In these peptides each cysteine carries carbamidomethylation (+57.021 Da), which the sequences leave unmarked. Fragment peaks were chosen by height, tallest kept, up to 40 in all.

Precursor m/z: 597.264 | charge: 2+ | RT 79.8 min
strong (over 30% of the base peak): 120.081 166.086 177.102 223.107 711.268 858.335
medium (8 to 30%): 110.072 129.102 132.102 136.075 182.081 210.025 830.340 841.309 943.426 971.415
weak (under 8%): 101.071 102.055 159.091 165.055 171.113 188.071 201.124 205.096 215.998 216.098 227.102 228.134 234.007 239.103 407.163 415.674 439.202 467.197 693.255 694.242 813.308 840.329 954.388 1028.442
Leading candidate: NTNHEDFIGF, 99%
Chemical formula: C53H72N14O18; Calculated monoisotopic mass: 1192.5149 Da; Explained intensity: 73%; Precursor neutral mass: 1192.513 Da; Termini: one end was not made by the enzyme; Order not fixed by the main ion series: N1-T2, N3-H4, E5-D6
Ions assigned: 120.081 (Imm-F), 166.086 (y1), 223.107 (y2), 858.335 (b7), 711.268 (b6), 830.340 (a7), 971.415 (b8), 841.309 (b7-NH3), 110.072 (Imm-H), 943.426 (a8), 467.197 (b4), 205.096 (y2-H2O), 102.055 (Imm-E), 694.242 (b6-NH3), 840.329 (b7-H2O), 1028.442 (b9), 954.388 (b8-NH3), 171.113 (internal IG), 216.098 (b2), 693.255 (b6-H2O), 439.202 (a4)

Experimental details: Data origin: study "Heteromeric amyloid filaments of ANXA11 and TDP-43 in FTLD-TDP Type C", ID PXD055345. The sample was obtained from Homo sapiens. Recorded for this sample: material: prefrontal cortex, sarkosyl-insoluble filament extract; clinical group: FTLD-TDP type C; extract: sarkosyl-insoluble, chymotrypsin digest; fraction: 1. Proteolytic enzyme: chymotrypsin. Instrument: Q Exactive Plus, HCD.